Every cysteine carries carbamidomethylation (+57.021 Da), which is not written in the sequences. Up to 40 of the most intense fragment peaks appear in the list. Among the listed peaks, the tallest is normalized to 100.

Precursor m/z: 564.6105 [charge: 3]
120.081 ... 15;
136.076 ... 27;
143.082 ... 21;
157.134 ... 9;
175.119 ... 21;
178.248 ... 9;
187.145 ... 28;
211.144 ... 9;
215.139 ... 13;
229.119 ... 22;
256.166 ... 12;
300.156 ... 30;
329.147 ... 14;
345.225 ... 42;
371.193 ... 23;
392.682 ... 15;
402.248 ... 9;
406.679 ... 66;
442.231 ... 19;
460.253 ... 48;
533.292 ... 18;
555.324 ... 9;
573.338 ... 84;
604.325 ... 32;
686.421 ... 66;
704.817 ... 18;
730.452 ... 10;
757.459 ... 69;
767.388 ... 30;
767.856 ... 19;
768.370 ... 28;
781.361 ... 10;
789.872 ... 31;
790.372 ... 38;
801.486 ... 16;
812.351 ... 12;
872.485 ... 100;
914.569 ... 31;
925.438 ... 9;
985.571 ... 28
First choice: LGITYPEIYAMQVR with a calcium ion in place of two protons (+37.947 Da) (unlocalised)
Conf.: fairly confident
Measured neutral mass: 1690.810 Da
Interpreted peaks: y1 175.119; y3 402.248; y4 533.292; y5 604.325; y6 767.388; y11++ 704.817; y13++ 789.872; b7 812.351; b8 925.438; y13-NH3++ 781.361; imm Y 136.076; y13++ iso1 790.372

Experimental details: Sample from Moorella thermoacetica ATCC 39073. Experimental condition: strain: ATCC 39073. Protease used: trypsin. MS instrument: Orbitrap Fusion Lumos | fragmentation: HCD.